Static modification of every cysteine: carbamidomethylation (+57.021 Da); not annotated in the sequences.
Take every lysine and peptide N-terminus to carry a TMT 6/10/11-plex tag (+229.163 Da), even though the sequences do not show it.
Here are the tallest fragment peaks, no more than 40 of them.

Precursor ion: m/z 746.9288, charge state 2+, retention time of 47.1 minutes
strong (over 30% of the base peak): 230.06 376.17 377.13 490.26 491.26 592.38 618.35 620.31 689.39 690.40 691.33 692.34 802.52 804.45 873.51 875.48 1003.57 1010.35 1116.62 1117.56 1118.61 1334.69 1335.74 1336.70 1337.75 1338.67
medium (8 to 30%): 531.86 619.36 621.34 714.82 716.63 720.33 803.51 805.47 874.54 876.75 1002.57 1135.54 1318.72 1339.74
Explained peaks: {"376.17": "y1", "490.26": "y2", "592.38": "a3", "618.35": "y3", "619.36": "y3 iso1", "620.31": "b3", "621.34": "b3 iso1", "689.39": "y4", "690.40": "y4 iso1", "691.33": "b4", "692.34": "b4 iso1", "802.52": "y5", "803.51": "y5 iso1", "804.45": "b5", "805.47": "b5 iso1", "873.51": "y6", "874.54": "y6 iso1", "875.48": "b6", "1002.57": "y7", "1003.57": "b7", "1116.62": "y8", "1117.56": "b8", "1118.61": "b8 iso1"}
Top hit: FNEALAQNK
Assignment confidence: almost certain
Chemical formula: C61[13C]8H111N15[15N]2O19; Calculated monoisotopic mass: 1491.8451 Da; Precursor mass error: -1.4 ppm; Backbone bonds with an ion: 8 of 8; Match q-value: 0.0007; Source protein: ODAD1 central coiled coil region domain-containing protein (PECAL_2P21330, A0A8J2SL25); Position in protein: 132-140; Order not fixed by the main ion series: none

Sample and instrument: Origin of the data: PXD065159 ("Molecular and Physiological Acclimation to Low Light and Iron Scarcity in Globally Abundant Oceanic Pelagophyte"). Sample origin: Pelagomonas calceolata. Recorded for this sample: strain: CCMP1756; material: cells; medium: Aquil synthetic seawater; mixed conditions: iron replete, deplete and resupply at high and low light, day and night, plus pooled reference; fraction: 3. For digestion, trypsin was used. Fragmentation was carried out by CID, with LTQ Orbitrap Velos as the instrument. Fragments were measured at unit resolution, so match them within 0.5 m/z.